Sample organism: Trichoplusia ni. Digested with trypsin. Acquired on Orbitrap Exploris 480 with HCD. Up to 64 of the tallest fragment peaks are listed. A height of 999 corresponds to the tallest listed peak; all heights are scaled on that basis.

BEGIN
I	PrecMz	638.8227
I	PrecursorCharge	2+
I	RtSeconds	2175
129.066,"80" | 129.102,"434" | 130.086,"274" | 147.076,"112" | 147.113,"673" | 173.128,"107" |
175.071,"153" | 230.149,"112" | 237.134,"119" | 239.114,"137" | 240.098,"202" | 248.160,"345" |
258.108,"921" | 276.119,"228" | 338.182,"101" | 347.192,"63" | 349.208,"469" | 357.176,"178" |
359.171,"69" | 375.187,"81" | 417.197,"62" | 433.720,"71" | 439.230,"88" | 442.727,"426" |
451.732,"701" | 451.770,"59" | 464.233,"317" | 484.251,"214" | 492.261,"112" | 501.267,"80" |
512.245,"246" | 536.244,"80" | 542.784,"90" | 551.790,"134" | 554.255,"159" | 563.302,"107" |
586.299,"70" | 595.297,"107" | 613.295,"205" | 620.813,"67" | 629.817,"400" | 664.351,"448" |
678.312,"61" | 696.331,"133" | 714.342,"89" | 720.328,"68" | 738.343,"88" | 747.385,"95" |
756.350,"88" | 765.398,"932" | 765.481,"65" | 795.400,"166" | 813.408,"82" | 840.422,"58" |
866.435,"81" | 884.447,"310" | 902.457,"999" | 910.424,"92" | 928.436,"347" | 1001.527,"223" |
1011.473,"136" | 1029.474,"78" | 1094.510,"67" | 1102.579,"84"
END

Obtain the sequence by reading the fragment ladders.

Precursor (2+) at m/z 638.8227: neutral mass 1275.631 Da.

For the y series, read from the C-terminus and start from water plus a proton (19.018):
y1 147.113: +128.095 = K
y2 248.160: +101.047 = T
y3 349.208: +101.048 = T
y4 464.233: +115.025 = D
y5 563.302: +99.069 = V
y6 664.351: +101.049 = T
y7 765.398: +101.047 = T
y8 902.457: +137.059 = H
y9 1001.527: +99.070 = V
y10 1102.579: +101.052 = T
From the last y ion to the intact peptide (MH+): 174.06 = tentatively S + S

b ions: N-terminus first, starting mass one proton (1.007):
b2 175.071: +174.064 = tentatively S + S
b3 276.119: +101.048 = T
b4 375.187: +99.068 = V
b5 512.245: +137.058 = H
b6 613.295: +101.050 = T
b7 714.342: +101.047 = T
b8 813.408: +99.066 = V
b9 928.436: +115.028 = D
b10 1029.474: +101.038 = T
End of the b ladder to MH+ - H2O: 229.15 = a mass that would fit K + T

Result: {174.064}TVHTTVDTTK, incomplete where a mass is shown.

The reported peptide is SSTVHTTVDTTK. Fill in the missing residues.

174.064: SS, 174.064 by calculation
The whole peptide comes to 1275.631 Da, against 1275.631 measured.

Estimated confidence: firm, 99%
Labelled peaks: 129.102 -> y(1)-H2O, 130.086 -> y(1)-NH3, 147.076 -> a(2), 147.113 -> y(1), 175.071 -> b(2), 230.149 -> y(2)-H2O, 237.134 -> VH internal, 239.114 -> HT internal, 248.160 -> y(2), 258.108 -> b(3)-H2O, 276.119 -> b(3), 338.182 -> TVH internal, 347.192 -> a(4), 349.208 -> y(3), 357.176 -> b(4)-H2O, 375.187 -> b(4), 417.197 -> TTVD internal, 439.230 -> TVHT internal, 442.727 -> y(8)-H2O++, 451.732 -> y(8)++, 464.233 -> y(4), 484.251 -> a(5), 492.261 -> y(9)-H2O++, 501.267 -> y(9)++, 512.245 -> b(5), 542.784 -> y(10)-H2O++, 551.790 -> y(10)++, 563.302 -> y(5), 586.299 -> y(11)-H2O++, 613.295 -> b(6), 629.817 -> precursor-H2O++, 664.351 -> y(6), 696.331 -> b(7)-H2O, 714.342 -> b(7), 747.385 -> y(7)-H2O, 765.398 -> y(7), 795.400 -> b(8)-H2O, 813.408 -> b(8), 884.447 -> y(8)-H2O, 902.457 -> y(8), 910.424 -> b(9)-H2O, 928.436 -> b(9), 1001.527 -> y(9), 1011.473 -> b(10)-H2O, 1029.474 -> b(10), 1102.579 -> y(10)